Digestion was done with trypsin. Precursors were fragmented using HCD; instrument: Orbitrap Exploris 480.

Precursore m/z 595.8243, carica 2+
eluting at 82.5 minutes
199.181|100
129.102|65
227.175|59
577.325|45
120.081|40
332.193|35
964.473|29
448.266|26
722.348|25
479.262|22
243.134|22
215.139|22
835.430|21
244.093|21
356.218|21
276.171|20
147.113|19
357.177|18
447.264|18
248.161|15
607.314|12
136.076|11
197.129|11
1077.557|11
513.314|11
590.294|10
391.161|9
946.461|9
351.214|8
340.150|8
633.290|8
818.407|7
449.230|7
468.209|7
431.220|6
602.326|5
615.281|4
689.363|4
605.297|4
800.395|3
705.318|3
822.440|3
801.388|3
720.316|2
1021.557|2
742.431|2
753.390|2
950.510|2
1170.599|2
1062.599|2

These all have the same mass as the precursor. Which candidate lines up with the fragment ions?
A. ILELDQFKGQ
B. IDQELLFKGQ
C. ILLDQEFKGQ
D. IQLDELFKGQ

Option A: ILELDQFKGQ. b and y ions matched in the spectrum: 9 for A, 4 for B, 5 for C and 3 for D.

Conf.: very strong, 99%
Peaks accounted for:
120.081 imm(F)
199.181 a2
215.139 LE-CO internal
227.175 b2
243.134 LE internal
244.093 DQ internal
276.171 FK internal
332.193 y3
356.218 b3
357.177 LDQ internal
391.161 DQF internal
479.262 y4
590.294 y5-NH3
607.314 y5
705.318 y6-NH3
722.348 y6
818.407 y7-NH3
835.430 y7
946.461 y8-H2O
964.473 y8
1077.557 y9